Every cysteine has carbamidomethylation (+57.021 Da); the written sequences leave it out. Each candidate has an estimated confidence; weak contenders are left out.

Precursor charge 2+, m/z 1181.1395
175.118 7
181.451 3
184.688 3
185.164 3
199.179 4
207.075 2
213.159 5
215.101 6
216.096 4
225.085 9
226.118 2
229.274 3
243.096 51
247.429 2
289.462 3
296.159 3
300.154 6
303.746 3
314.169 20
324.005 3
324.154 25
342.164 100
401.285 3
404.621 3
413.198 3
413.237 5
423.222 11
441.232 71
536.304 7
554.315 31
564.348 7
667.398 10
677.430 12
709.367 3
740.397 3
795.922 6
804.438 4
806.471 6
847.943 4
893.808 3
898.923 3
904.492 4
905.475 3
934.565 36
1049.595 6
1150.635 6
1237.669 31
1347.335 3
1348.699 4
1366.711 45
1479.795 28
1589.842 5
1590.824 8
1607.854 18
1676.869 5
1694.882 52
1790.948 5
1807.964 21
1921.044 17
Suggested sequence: (+42.01)-EAVVLLSQIESTDKELYLLR - fairly confident, 85%; else something else - doubtful, 15%
Calculated monoisotopic mass: 2360.2839 Da | Precursor error: -8.2 ppm | Share of listed intensity explained: 92% | Cleavages seen: 17 of 19 | Protein match: Sensor of ECF-type sigma factor (Fjoh_4777, A5FAJ7) | Protein positions: 92-111 | Species: Flavobacterium johnsoniae
Marked peaks:
175.118 7 y1+
181.451 3 ?
184.688 3 ?
185.164 3 internal VL-CO
199.179 4 ?
207.075 2 ?
213.159 5 internal VL
215.101 6 a2+
216.096 4 internal SQ
225.085 9 b2-H2O+
226.118 2 ?
229.274 3 ?
243.096 51 b2+
247.429 2 ?
289.462 3 ?
296.159 3 ?
300.154 6 ?
303.746 3 ?
314.169 20 a3+
324.005 3 ?
324.154 25 b3-H2O+
342.164 100 b3+
401.285 3 y3+
404.621 3 ?
413.198 3 ?
413.237 5 a4+
423.222 11 b4-H2O+
441.232 71 b4+
536.304 7 b5-H2O+
554.315 31 b5+
564.348 7 y4+
667.398 10 b6+
677.430 12 y5+
709.367 3 ?
740.397 3 y12++
795.922 6 y13-NH3++
804.438 4 y13++
806.471 6 y6+
847.943 4 y14++
893.808 3 ?
898.923 3 ?
904.492 4 y15++
905.475 3 ?
934.565 36 y7+
1049.595 6 y8+
1150.635 6 y9+
1237.669 31 y10+
1347.335 3 ?
1348.699 4 y11-H2O+
1366.711 45 y11+
1479.795 28 y12+
1589.842 5 y13-H2O+
1590.824 8 y13-NH3+
1607.854 18 y13+
1676.869 5 y14-H2O+
1694.882 52 y14+
1790.948 5 y15-NH3+
1807.964 21 y15+
1921.044 17 y16+

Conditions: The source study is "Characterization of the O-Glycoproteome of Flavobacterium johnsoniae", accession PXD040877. Sample from Flavobacterium johnsoniae UW101. Experimental condition: strain: UW101; material: soluble fraction; extract: SDS-PAGE gel bands, trypsin digest. Peptides were generated by digestion with trypsin. Mass spectrometer used: Orbitrap Fusion Lumos.